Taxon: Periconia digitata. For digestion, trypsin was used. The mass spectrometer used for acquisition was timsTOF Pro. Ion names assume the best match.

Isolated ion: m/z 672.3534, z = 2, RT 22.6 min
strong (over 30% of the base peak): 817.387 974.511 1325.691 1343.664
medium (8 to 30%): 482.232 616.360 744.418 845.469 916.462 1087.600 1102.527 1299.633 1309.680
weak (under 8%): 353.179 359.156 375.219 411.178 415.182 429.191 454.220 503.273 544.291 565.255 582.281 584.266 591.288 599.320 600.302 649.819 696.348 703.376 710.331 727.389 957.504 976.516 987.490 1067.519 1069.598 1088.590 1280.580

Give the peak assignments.
375.219 [y3], 503.273 [y4], 616.360 [y5], 744.418 [y6], 845.469 [y7], 974.511 [y8], 1087.600 [y9], 544.291 [y9^2+], 600.302 [b5], 727.389 [y6-NH3], 957.504 [y8-NH3], 1069.598 [y9-H2O], 599.320 [y10-H2O^2+], 353.179 [b3-NH3], 482.232 [b4-NH3], 582.281 [b5-H2O], 710.331 [b6-H2O], 1067.519 [b9-NH3], 359.156 [internal-ETQ]

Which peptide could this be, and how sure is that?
{"QQIETQLQDLK": 0.99}